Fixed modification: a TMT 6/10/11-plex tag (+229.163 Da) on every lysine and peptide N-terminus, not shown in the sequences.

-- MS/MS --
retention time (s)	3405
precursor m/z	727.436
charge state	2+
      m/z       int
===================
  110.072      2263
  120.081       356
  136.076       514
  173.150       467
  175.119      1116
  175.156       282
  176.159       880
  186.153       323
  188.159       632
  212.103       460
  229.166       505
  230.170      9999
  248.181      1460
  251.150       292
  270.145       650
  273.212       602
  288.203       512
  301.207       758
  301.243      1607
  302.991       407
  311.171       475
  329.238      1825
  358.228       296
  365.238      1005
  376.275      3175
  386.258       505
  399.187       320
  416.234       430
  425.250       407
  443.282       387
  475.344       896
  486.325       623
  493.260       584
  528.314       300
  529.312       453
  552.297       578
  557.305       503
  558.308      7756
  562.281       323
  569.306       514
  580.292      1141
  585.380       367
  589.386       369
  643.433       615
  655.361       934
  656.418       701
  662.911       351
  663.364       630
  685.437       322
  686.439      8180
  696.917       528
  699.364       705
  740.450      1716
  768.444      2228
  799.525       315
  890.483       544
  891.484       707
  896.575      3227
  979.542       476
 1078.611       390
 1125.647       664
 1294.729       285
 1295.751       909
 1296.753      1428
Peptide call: VGGDPIPNVK
Estimated confidence: 99%
Monoisotopic mass: 1452.8706 Da | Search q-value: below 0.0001 | Source protein: Titin (TTN, A0A5F5PKC5) | Protein positions: 8336-8345 | Species: Equus caballus | Measured neutral mass: 1452.857 Da | Order not fixed by the main ion series: none
Annotation: 376.28 = y1+, 475.34 = y2+, 589.39 = y3+, 686.44 = y4+, 799.53 = y5+, 896.58 = y6+, 1125.65 = y9+, 329.24 = b1+, 386.26 = b2+, 443.28 = b3+, 558.31 = b4+, 655.36 = b5+, 768.44 = b6+, 979.54 = b8+, 1078.61 = b9+, 301.24 = a1+, 740.45 = a6+, 212.10 = int(PN), 311.17 = int(PNV), 230.17 = cleaved tag

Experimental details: Organism of origin: Equus caballus. The protease here was trypsin. The instrument used was Q Exactive HF.